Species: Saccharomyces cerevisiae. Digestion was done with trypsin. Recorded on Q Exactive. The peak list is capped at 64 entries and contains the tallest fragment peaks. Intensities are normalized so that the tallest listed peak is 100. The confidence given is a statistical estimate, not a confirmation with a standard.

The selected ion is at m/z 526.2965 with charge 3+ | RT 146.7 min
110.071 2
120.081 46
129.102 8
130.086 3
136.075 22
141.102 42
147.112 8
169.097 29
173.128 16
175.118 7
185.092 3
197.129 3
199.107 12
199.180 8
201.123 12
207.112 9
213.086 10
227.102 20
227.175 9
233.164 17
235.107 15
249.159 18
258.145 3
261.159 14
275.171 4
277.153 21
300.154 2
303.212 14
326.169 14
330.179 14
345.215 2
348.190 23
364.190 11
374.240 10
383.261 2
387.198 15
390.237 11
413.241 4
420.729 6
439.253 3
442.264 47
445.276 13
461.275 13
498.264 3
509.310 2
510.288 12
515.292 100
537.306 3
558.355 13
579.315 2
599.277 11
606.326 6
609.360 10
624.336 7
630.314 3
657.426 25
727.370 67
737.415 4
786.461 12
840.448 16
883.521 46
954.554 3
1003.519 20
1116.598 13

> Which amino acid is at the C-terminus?
Lysine (K)

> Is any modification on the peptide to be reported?
No.

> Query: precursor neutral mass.
Neutral mass = 3 × (m/z − 1.00728) = 1575.868 Da.

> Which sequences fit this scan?
ISFILYLPDPDRK - 99%

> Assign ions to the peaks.
147.112 [y1] | 303.212 [y2] | 515.292 [y4] | 258.145 [y4 2+] | 630.314 [y5] | 727.370 [y6] | 364.190 [y6 2+] | 840.448 [y7] | 420.729 [y7 2+] | 1003.519 [y8] | 1116.598 [y9] | 201.123 [b2] | 348.190 [b3] | 461.275 [b4] | 737.415 [b6] | 129.102 [y1-H2O] | 130.086 [y1-NH3] | 498.264 [y4-NH3] | 330.179 [b3-H2O] | 173.128 [a2] | 185.092 [internal-PD-CO] | 199.180 [internal-IL-CO] | 207.112 [internal-SF-CO] | 213.086 [internal-PD] | 227.175 [internal-IL] | 233.164 [internal-FI-CO] | 235.107 [internal-SF] | 249.159 [internal-LY-CO] | 261.159 [internal-FI] | 277.153 [internal-LY] | 326.169 [internal-LPD] | 374.240 [internal-FIL] | 390.237 [internal-ILY] | 537.306 [internal-FILY] | 120.081 [immonium F] | 136.075 [immonium Y]

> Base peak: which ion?
That peak, m/z 515.292, is y4: the last 4 residues (PDRK), charge 1+.

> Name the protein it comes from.
Prolyl 3,4-dihydroxylase TPA1 (TPA1, P40032), residues 168 to 180.